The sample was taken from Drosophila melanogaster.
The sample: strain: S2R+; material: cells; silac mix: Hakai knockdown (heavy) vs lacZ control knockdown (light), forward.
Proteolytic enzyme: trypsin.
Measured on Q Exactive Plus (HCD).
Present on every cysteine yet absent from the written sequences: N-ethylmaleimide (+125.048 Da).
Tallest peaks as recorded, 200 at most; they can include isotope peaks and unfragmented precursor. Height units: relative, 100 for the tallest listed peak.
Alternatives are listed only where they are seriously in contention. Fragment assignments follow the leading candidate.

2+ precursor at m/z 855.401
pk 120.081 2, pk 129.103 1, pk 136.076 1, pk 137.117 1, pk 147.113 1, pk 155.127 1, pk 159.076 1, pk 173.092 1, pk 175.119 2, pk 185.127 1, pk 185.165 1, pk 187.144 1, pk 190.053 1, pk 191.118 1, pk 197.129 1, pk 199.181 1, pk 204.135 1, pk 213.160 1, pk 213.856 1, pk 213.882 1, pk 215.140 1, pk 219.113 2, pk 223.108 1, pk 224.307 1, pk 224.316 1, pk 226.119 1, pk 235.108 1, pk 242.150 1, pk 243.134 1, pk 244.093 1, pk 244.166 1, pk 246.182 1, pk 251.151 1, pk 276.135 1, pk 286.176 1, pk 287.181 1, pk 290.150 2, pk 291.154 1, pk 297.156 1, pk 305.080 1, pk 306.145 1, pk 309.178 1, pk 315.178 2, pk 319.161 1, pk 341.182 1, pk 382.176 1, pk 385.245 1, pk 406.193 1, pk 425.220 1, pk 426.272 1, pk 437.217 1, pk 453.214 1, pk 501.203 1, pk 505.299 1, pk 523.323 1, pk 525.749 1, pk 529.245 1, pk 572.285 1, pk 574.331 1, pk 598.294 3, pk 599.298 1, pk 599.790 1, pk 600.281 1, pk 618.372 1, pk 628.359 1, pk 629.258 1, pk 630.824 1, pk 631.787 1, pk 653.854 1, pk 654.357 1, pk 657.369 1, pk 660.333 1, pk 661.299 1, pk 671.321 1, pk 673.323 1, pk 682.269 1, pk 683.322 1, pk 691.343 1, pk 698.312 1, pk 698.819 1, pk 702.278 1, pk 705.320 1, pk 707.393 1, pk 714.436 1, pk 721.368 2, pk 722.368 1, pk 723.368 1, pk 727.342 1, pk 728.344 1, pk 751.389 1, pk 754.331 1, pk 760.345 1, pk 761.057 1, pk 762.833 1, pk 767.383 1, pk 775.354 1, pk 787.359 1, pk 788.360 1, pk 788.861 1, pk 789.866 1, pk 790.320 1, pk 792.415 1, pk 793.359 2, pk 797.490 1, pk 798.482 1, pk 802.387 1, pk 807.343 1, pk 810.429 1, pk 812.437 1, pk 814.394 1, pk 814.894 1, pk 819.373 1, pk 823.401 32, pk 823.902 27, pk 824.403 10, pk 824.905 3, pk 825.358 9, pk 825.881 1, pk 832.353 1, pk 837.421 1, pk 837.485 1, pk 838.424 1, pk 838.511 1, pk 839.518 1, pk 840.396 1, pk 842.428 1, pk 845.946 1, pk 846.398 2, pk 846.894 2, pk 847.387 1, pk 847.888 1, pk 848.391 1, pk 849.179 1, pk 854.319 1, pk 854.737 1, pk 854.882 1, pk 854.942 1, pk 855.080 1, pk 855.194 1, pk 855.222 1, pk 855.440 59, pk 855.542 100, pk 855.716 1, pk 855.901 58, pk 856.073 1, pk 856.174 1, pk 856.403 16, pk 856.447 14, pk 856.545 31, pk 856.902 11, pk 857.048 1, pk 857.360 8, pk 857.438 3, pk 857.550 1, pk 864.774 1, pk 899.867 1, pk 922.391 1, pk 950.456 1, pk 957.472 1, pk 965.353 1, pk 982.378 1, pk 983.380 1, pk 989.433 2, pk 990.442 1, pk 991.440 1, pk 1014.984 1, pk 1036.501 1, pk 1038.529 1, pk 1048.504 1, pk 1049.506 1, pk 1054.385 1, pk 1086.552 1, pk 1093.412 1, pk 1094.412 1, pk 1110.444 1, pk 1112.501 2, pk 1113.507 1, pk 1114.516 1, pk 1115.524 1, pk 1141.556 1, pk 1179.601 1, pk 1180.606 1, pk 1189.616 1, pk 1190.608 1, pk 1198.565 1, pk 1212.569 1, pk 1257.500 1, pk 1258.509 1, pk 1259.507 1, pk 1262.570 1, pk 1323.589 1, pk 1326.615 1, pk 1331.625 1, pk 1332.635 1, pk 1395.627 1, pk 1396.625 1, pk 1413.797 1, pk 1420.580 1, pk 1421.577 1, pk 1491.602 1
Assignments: 823.40 is precursor-CH4SO++ | 823.90 is precursor-CH4SO++ 13C | 824.40 is precursor-CH4SO++ 13C2 | 598.29 is b6 | 824.91 is precursor-CH4SO++ 13C3 | 989.43 is b9 | 721.37 is y6 | 175.12 is y1 | 315.18 is b3 | 846.40 is precursor-H2O++ | 846.89 is precursor-H2O++ 13C | 120.08 is F immonium | 1112.50 is y9 | 1395.63 is y12 | 1113.51 is y9 13C | 990.44 is b9 13C | 599.30 is b6 13C | 1048.50 is y9-CH4SO | 657.37 is y6-CH4SO | 1396.63 is y12 13C | 722.37 is y6 13C | 1331.63 is y12-CH4SO | 1049.51 is y9-CH4SO 13C | 991.44 is b9 13C2 | 723.37 is y6 13C2 | 159.08 is b2 | 727.34 is b7 | 698.31 is y12++ | 698.82 is y12++ 13C | 819.37 is y7-NH3 | 574.33 is y5 | 1114.52 is y9 13C2 | 1115.52 is y9 13C3 | 1332.64 is y12-CH4SO 13C | 728.34 is b7 13C
Best hit: SARPADEFDM(+15.99)LAQSR (0.90)
Formula: C70H112N22O26S
Theoretical neutral mass: 1708.7839 Da
Share of listed intensity explained: 21%
Backbone bonds with an ion: 7 of 14
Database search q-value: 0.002
From protein: GH05942p (DmTOM1, Q9VSZ1)
Protein positions: 397-411
Species: Drosophila melanogaster
Precursor neutral mass: 1708.787 Da
Order not shown by the fragments: S1-A2, P4-D6, F8-D9, L11-S14